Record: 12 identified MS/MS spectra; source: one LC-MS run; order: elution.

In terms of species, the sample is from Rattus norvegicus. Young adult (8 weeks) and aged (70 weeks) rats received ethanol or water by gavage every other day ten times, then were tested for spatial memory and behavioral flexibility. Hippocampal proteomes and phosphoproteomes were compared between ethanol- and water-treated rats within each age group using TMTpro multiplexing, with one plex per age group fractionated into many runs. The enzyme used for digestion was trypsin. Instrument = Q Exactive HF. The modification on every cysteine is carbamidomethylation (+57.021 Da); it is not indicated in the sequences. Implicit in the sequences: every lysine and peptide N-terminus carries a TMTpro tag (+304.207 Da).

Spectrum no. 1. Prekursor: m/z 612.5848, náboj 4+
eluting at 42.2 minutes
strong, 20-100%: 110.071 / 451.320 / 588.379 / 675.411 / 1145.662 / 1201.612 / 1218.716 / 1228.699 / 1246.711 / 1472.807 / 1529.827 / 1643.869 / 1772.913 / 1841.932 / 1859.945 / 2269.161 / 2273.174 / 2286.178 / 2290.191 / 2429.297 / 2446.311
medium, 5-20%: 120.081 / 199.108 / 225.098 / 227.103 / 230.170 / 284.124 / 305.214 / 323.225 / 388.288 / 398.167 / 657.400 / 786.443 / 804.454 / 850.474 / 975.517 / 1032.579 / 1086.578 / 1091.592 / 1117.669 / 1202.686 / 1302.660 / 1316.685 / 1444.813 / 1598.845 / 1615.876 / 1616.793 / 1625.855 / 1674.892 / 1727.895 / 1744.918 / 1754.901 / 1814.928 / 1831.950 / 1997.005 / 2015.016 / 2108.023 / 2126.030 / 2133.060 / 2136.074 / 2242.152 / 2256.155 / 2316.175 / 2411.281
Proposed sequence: ERPPTFLTPEGNESHK, probability 99%
PTMs: only the fixed ones
Matched intensity: 67%
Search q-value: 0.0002
Annotated peaks:
110.071	immonium H
120.081	immonium F
199.108	internal PT
225.098	internal SH
227.103	internal PE
284.124	internal PEG
305.214	whole tag
398.167	internal PEGN
451.320	y1
588.379	y2
657.400	y3-H2O
675.411	y3
786.443	y4-H2O
804.454	y4
975.517	y6
1032.579	b6
1117.669	a7
1145.662	b7
1201.612	y8
1218.716	a8
1228.699	b8-H2O
1246.711	b8
1302.660	y9
1444.813	a10
1472.807	b10
1529.827	b11
1615.876	a12
1625.855	b12-H2O
1643.869	b12
1744.918	a13
1754.901	b13-H2O
1772.913	b13
1831.950	a14
1841.932	b14-H2O
1859.945	b14
1997.005	b15

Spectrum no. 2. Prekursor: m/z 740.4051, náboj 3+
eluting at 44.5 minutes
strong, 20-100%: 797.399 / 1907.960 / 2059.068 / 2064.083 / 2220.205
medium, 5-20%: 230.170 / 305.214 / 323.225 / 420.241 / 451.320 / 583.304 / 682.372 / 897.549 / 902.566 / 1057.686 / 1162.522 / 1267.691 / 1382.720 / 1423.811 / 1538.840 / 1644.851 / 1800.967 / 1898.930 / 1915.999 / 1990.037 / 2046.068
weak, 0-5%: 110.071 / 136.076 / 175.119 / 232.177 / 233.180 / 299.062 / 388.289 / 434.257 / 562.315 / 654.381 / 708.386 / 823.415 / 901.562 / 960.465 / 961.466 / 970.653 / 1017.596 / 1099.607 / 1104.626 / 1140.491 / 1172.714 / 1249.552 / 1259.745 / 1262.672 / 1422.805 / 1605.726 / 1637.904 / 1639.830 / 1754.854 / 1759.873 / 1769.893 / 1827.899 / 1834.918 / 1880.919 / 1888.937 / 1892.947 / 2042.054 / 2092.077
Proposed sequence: DYVDYSDSSKK, probability 99%
PTMs: only the fixed ones
Matched intensity: 20%
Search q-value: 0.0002
Annotated peaks:
136.076	immonium Y
305.214	whole tag
420.241	b1
451.320	y1
583.304	b2
654.381	a3
682.372	b3
797.399	b4
960.465	b5
970.653	y3
1057.686	y4
1162.522	b7
1172.714	y5
1249.552	b8
1259.745	y6
1422.805	y7

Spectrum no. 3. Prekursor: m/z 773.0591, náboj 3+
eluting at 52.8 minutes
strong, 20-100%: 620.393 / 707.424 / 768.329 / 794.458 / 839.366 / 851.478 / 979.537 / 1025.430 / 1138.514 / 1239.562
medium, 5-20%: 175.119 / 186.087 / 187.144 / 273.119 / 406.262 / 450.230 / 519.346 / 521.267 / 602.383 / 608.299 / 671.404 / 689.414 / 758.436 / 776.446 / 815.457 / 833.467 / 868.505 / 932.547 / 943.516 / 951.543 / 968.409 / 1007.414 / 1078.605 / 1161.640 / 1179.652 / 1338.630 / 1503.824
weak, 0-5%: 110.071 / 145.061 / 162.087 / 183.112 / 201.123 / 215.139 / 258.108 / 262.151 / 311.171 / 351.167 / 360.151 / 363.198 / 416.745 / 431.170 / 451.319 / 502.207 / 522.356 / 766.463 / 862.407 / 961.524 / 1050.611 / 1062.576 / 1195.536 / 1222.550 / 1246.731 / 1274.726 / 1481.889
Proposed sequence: TLTSSGQVTLGEACSASTSR, probability 99%
PTMs: only the fixed ones
Matched intensity: 87%
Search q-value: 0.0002
Annotated peaks:
145.061	internal SG
175.119	y1
183.112	internal VT-H2O
186.087	internal GQ
187.144	internal LT-CO
201.123	internal VT
215.139	internal LT
258.108	internal GEA
262.151	y2
273.119	internal SGQ
360.151	internal SSGQ
363.198	y3
406.262	b1
450.230	y4
519.346	b2
521.267	y5
602.383	b3-H2O
608.299	y6
620.393	b3
689.414	b4-H2O
707.424	b4
766.463	a5
768.329	y7
776.446	b5-H2O
794.458	b5
833.467	b6-H2O
839.366	y8
851.478	b6
951.543	a7
961.524	b7-H2O
968.409	y9
979.537	b7
1007.414	y10-H2O
1025.430	y10
1050.611	a8
1078.605	b8
1138.514	y11
1161.640	b9-H2O
1179.652	b9
1239.562	y12
1274.726	b10-H2O
1338.630	y13

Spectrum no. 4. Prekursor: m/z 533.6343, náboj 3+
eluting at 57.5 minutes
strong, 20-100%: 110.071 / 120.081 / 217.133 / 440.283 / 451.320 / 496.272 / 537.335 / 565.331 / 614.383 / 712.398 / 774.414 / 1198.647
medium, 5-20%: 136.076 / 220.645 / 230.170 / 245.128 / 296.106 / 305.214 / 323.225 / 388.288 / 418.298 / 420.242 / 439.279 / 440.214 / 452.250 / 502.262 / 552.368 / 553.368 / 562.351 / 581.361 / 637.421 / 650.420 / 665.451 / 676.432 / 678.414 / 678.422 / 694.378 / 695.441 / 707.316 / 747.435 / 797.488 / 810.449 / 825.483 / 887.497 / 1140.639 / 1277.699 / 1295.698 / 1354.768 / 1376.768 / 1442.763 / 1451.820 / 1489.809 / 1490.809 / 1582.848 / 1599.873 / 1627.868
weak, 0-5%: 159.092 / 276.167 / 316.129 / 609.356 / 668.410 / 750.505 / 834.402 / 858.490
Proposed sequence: FPYLCYK, probability 95%
PTMs: only the fixed ones
Matched intensity: 33%
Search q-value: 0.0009
Annotated peaks:
120.081	immonium F
136.076	immonium Y
305.214	whole tag
451.320	y1
614.383	y2
712.398	b3
774.414	y3
797.488	a4
825.483	b4
887.497	y4

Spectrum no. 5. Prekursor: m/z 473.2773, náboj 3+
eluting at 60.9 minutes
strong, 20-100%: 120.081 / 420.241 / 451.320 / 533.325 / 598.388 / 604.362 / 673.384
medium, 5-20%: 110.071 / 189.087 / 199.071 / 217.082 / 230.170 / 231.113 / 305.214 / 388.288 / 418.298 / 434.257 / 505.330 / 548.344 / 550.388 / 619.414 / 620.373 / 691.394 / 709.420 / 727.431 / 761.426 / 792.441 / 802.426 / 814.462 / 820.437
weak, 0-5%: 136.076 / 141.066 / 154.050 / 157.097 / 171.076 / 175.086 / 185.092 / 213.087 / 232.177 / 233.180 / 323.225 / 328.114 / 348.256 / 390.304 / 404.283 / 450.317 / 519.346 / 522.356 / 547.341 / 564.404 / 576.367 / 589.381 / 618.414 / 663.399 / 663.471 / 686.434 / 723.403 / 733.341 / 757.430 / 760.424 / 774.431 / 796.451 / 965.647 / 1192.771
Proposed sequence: DIASEFK, probability 99%
PTMs: only the fixed ones
Matched intensity: 75%
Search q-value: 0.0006
Annotated peaks:
120.081	immonium F
189.087	internal SE-CO
199.071	internal SE-H2O
217.082	internal SE
305.214	whole tag
420.241	b1
451.320	y1
505.330	a2
533.325	b2
576.367	a3
598.388	y2
604.362	b3
663.399	a4
673.384	b4-H2O
691.394	b4
709.420	y3-H2O
727.431	y3
792.441	a5
796.451	y4-H2O
802.426	b5-H2O
814.462	y4
820.437	b5

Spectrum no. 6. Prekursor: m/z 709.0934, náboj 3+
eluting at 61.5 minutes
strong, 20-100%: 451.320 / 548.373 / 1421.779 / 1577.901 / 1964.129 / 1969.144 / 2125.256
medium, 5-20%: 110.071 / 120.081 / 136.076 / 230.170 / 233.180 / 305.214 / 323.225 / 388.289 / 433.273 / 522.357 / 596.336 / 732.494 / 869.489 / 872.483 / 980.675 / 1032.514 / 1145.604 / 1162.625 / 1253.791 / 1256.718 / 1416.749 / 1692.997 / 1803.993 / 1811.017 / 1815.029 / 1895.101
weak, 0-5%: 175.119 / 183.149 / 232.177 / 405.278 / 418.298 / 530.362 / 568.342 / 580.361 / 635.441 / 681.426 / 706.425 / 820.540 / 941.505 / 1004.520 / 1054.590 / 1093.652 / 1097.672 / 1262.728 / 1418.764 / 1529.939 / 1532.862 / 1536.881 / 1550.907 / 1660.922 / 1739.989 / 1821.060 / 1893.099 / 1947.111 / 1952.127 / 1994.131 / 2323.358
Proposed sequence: QYLYCLKPK, probability 99%
PTMs: only the fixed ones
Matched intensity: 49%
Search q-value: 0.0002
Annotated peaks:
136.076	immonium Y
305.214	whole tag
405.278	a1
433.273	b1
451.320	y1
530.362	y2-H2O
548.373	y2
568.342	a2
596.336	b2
681.426	a3
706.425	internal CLK
869.489	internal YCLK
872.483	b4
980.675	y3
1004.520	a5
1032.514	b5
1145.604	b6
1253.791	y5
1529.939	y7
1577.901	b7
1692.997	y8
2125.256	precursor

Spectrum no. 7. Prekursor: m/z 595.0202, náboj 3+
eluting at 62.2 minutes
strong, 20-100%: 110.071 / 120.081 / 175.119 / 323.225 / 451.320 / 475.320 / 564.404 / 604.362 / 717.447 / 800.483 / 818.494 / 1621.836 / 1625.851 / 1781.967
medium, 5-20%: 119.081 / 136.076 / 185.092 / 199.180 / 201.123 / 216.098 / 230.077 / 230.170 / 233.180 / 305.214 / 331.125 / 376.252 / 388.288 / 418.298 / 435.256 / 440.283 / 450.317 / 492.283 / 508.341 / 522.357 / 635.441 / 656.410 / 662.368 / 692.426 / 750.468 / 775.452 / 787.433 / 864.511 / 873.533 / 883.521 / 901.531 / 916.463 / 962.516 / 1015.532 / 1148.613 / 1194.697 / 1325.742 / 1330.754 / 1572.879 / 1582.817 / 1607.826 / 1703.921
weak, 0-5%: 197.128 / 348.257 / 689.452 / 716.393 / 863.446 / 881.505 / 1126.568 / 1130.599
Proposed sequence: AVELTTNDAIK, probability 99%
PTMs: only the fixed ones
Matched intensity: 49%
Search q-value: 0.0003
Annotated peaks:
216.098	internal TN
230.077	internal ND
305.214	whole tag
331.125	internal TND
348.257	a1
376.252	b1
451.320	y1
475.320	b2
564.404	y2
604.362	b3
635.441	y3
689.452	a4
717.447	b4
750.468	y4
800.483	b5-H2O
818.494	b5
864.511	y5
901.531	b6-H2O
1130.599	b8-H2O
1148.613	b8

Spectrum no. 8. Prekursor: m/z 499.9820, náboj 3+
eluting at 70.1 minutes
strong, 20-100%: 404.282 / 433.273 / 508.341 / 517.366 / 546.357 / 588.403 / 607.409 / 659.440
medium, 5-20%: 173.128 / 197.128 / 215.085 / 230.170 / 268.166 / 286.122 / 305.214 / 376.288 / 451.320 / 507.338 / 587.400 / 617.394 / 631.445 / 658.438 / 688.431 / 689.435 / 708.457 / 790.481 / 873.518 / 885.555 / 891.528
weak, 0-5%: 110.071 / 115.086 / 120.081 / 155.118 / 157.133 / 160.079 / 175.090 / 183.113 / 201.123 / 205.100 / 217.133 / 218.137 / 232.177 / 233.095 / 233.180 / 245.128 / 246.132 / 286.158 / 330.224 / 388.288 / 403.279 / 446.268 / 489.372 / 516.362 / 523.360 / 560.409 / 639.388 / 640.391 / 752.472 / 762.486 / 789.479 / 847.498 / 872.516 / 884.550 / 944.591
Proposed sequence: VIAAMTVGK, probability 99%
PTMs: only the fixed ones
Matched intensity: 71%
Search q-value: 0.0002
Annotated peaks:
173.128	internal TV-CO
183.113	internal TV-H2O
201.123	internal TV
205.100	internal MT-CO
215.085	internal MT-H2O
233.095	internal MT
305.214	whole tag
376.288	a1
404.282	b1
451.320	y1
489.372	a2
508.341	y2
517.366	b2
560.409	a3
588.403	b3
607.409	y3
631.445	a4
659.440	b4
708.457	y4
762.486	a5
790.481	b5
873.518	b6-H2O
891.528	b6

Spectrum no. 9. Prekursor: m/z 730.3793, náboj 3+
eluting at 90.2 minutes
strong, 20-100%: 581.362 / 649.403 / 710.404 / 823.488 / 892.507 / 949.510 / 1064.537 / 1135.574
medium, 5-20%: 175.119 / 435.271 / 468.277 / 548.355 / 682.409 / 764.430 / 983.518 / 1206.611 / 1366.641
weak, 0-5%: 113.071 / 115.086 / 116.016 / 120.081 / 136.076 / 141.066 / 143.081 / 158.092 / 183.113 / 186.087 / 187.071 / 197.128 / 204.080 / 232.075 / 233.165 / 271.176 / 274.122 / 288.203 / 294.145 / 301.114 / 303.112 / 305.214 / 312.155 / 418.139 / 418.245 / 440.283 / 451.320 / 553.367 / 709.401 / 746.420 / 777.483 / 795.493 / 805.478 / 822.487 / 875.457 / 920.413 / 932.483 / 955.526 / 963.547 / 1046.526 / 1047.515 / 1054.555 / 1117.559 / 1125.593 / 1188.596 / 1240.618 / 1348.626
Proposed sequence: YLEICAADGQDTLFLR, probability 99%
PTMs: only the fixed ones
Matched intensity: 90%
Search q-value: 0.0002
Annotated peaks:
115.086	internal AA-CO
120.081	immonium F
136.076	immonium Y
143.081	internal AA
158.092	y1-NH3
175.119	y1
186.087	internal GQ
187.071	internal AD
204.080	internal CA-CO
232.075	internal CA
271.176	y2-NH3
274.122	internal IC
288.203	y2
301.114	internal DGQ
303.112	internal CAA
305.214	whole tag
418.139	internal CAAD
418.245	y3-NH3
435.271	y3
440.283	a1
468.277	b1
548.355	y4
553.367	a2
581.362	b2
649.403	y5
682.409	a3
710.404	b3
746.420	y6-H2O
764.430	y6
795.493	a4
805.478	b4-H2O
823.488	b4
875.457	y7-NH3
932.483	y8-NH3
949.510	y8
955.526	a5
983.518	b5
1046.526	y9-H2O
1047.515	y9-NH3
1054.555	b6
1064.537	y9
1117.559	y10-H2O
1125.593	b7
1135.574	y10
1188.596	y11-H2O
1206.611	y11
1240.618	b8
1348.626	y12-H2O
1366.641	y12

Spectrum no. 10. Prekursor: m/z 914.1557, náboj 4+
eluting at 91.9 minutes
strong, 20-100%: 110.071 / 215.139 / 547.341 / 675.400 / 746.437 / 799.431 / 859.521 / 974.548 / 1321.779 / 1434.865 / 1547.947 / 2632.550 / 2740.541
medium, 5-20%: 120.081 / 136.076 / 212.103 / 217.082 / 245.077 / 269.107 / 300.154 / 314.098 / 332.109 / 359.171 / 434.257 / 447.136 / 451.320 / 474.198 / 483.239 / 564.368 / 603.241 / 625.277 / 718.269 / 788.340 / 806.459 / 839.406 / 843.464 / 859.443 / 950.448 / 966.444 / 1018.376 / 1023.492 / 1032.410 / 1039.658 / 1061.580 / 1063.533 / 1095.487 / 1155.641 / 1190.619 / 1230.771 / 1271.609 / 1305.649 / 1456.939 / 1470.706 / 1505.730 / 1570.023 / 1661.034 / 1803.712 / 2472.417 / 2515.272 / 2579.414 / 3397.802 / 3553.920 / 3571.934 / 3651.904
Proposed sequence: ELQALDSEDAEPNFDEDGQDEYNELHMPV, probability 90%
PTMs: only the fixed ones
Matched intensity: 52%
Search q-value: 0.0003
Annotated peaks:
110.071	immonium H
120.081	immonium F
136.076	immonium Y
212.103	internal PN
215.139	y2
217.082	internal SE
245.077	internal ED
269.107	internal HM
300.154	internal ALD
314.098	internal DSE-H2O
332.109	internal DSE
359.171	internal PNF
434.257	b1
447.136	internal DSED
474.198	internal PNFD
483.239	y4
547.341	b2
603.241	internal PNFDE
675.400	b3
718.269	internal PNFDED
746.437	b4
839.406	y7
859.521	b5
974.548	b6
1061.580	b7
1190.619	b8
1305.649	b9
1505.730	b11

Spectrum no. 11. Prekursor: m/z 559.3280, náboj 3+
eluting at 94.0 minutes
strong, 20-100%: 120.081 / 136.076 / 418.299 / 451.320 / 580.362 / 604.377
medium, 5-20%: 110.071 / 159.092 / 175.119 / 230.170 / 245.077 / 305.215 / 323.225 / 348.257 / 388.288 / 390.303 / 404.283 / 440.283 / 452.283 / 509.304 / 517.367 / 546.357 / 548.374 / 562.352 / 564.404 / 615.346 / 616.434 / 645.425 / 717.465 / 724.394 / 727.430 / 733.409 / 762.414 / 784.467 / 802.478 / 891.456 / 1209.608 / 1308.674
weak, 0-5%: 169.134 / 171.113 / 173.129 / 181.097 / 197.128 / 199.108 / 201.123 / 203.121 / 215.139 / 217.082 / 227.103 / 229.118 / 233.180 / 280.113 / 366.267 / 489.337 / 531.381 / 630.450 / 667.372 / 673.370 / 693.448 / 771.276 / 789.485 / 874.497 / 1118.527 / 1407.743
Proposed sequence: LWPTFFEK, probability 99%
PTMs: only the fixed ones
Matched intensity: 51%
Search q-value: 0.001
Annotated peaks:
120.081	immonium F
159.092	immonium W
171.113	internal PT-CO
181.097	internal PT-H2O
199.108	internal PT
305.215	whole tag
390.303	a1
418.299	b1
451.320	y1
562.352	y2-H2O
580.362	y2
604.377	b2
727.430	y3
784.467	b4-H2O
802.478	b4
874.497	y4

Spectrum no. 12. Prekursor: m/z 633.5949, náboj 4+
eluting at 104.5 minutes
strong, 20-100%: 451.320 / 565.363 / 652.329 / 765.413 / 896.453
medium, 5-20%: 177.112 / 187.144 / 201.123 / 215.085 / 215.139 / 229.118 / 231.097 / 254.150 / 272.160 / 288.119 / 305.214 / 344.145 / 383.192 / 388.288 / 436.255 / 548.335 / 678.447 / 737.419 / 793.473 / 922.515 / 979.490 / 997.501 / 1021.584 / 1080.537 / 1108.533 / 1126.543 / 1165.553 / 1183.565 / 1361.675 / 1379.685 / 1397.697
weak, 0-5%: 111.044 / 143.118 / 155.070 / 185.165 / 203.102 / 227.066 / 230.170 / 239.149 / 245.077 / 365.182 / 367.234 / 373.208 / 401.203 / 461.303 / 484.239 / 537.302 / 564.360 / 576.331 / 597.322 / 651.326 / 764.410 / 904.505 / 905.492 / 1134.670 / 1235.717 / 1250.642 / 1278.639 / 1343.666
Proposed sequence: MTDIMTEGITIVEDINK, probability 99%
PTMs: only the fixed ones
Matched intensity: 85%
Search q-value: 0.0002
Annotated peaks:
187.144	internal IT-CO
201.123	internal DI-CO
203.102	internal TE-CO
215.139	internal IT
227.066	internal ED-H2O
229.118	internal DI
231.097	internal TE
245.077	internal ED
254.150	internal GIT-H2O
272.160	internal GIT
288.119	internal TEG
305.214	whole tag
344.145	internal VED
401.203	internal TEGI
436.255	b1
451.320	y1
537.302	b2
548.335	y2-NH3
565.363	y2
652.329	b3
678.447	y3
737.419	a4
765.413	b4
793.473	y4
896.453	b5
904.505	y5-H2O
905.492	y5-NH3
922.515	y5
979.490	b6-H2O
997.501	b6
1021.584	y6
1108.533	b7-H2O
1126.543	b7
1134.670	y7
1165.553	b8-H2O
1183.565	b8
1235.717	y8
1278.639	b9-H2O
1379.685	b10-H2O
1397.697	b10